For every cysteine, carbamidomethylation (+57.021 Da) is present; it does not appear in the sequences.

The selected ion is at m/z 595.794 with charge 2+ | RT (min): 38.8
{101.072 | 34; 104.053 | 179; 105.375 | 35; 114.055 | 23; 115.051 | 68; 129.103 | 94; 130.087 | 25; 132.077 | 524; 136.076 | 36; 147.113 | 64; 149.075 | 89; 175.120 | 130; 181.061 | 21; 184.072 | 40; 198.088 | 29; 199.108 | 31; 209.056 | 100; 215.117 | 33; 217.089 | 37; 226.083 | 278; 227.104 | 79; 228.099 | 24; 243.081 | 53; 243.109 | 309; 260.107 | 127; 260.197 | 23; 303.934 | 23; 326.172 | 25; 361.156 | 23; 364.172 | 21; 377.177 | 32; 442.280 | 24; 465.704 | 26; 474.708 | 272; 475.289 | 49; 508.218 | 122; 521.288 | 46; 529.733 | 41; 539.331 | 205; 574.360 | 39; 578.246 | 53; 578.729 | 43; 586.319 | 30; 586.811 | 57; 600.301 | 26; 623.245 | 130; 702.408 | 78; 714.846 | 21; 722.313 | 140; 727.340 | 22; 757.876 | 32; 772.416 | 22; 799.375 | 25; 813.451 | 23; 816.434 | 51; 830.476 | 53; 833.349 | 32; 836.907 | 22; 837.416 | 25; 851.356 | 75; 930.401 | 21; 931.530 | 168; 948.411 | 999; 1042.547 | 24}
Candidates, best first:
- ASSENYPPVAR: 0.90
Elemental formula: C51H79N15O18
Theoretical neutral mass: 1189.5728 Da
Explained intensity: 8%
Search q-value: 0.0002
From protein: Sorbin and SH3 domain containing 1 (Sorbs1, A0A668KLG2)
Neutral mass: 1189.573 Da
What each peak is:
{101.072 | 34 none; 104.053 | 179 none; 105.375 | 35 none; 114.055 | 23 none; 115.051 | 68 none; 129.103 | 94 none; 130.087 | 25 none; 132.077 | 524 none; 136.076 | 36 immonium Y; 147.113 | 64 none; 149.075 | 89 none; 175.120 | 130 y1; 181.061 | 21 none; 184.072 | 40 none; 198.088 | 29 none; 199.108 | 31 none; 209.056 | 100 none; 215.117 | 33 none; 217.089 | 37 none; 226.083 | 278 none; 227.104 | 79 none; 228.099 | 24 b3-H2O; 243.081 | 53 none; 243.109 | 309 none; 260.107 | 127 none; 260.197 | 23 none; 303.934 | 23 none; 326.172 | 25 none; 361.156 | 23 none; 364.172 | 21 none; 377.177 | 32 none; 442.280 | 24 y4; 465.704 | 26 none; 474.708 | 272 none; 475.289 | 49 none; 508.218 | 122 none; 521.288 | 46 none; 529.733 | 41 none; 539.331 | 205 y5; 574.360 | 39 none; 578.246 | 53 none; 578.729 | 43 none; 586.319 | 30 none; 586.811 | 57 none; 600.301 | 26 none; 623.245 | 130 none; 702.408 | 78 none; 714.846 | 21 none; 722.313 | 140 none; 727.340 | 22 none; 757.876 | 32 none; 772.416 | 22 none; 799.375 | 25 none; 813.451 | 23 none; 816.434 | 51 y7; 830.476 | 53 none; 833.349 | 32 none; 836.907 | 22 none; 837.416 | 25 none; 851.356 | 75 none; 930.401 | 21 none; 931.530 | 168 none; 948.411 | 999 none; 1042.547 | 24 none}

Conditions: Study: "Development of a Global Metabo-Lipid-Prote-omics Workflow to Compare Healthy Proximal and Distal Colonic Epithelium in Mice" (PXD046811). Sample species: Mus musculus. Proteolysis was carried out with trypsin. How were the spectra acquired? On Q Exactive HF-X, using HCD.